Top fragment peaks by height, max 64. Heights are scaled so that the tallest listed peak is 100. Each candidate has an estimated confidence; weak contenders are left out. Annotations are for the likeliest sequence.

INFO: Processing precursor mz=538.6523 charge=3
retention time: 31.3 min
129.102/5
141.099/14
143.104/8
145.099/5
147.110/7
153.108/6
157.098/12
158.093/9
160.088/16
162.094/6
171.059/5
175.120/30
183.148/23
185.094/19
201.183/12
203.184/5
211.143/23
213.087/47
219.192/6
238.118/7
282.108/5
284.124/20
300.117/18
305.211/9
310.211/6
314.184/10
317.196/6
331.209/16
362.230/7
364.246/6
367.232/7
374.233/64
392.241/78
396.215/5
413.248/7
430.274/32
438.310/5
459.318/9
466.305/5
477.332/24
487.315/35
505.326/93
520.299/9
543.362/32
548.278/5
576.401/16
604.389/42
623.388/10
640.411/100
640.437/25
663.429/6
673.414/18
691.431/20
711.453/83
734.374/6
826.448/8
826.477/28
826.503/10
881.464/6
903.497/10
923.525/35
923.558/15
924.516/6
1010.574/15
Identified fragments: 640.41 = y6, 505.33 = b2, 711.45 = y7, 392.24 = b1, 213.09 = int(PD), 604.39 = b3, 923.53 = y9, 487.32 = b2-H2O, 430.27 = y4, 543.36 = y5, 175.12 = y1, 826.48 = y8, 477.33 = a2, 183.15 = int(PL-CO), 211.14 = int(PL), 284.12 = int(PDA), 691.43 = b4, 673.41 = b4-H2O, 300.12 = int(SPD), 576.40 = a3, 331.21 = y3, 1010.57 = y10, 157.10 = int(VG), 623.39 = y6-NH3, 903.50 = b6, 314.18 = y3-NH3, 305.21 = intact tag, 158.09 = y1-NH3, 367.23 = int(PLVG), 413.25 = y4-NH3, 364.25 = a1, 310.21 = int(PLV), 663.43 = a4, 282.11 = int(SPD-H2O), 129.10 = int(VG-CO)
Suggested sequence: [iTRAQ8plex]-SLVSPDAPLVGVR, 0.99
Theoretical neutral mass: 1612.9455 Da
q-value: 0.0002
Species: Mus musculus

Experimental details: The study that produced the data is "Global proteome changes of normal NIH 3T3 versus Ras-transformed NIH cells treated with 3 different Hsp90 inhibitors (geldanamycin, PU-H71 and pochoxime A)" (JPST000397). The biological source of the sample is Mus musculus. Sample details: material: cultured fibroblast cells; time: 24 h treatment; medium: DMEM with 10% fetal bovine serum; mixed in run: normal NIH-3T3 and Ras-transformed NIH-3T3 cells treated with vehicle (DMSO), geldanamycin, PU-H71 or pochoxime A. The proteins had been digested by trypsin. Mass spectrometer used: TripleTOF 5600.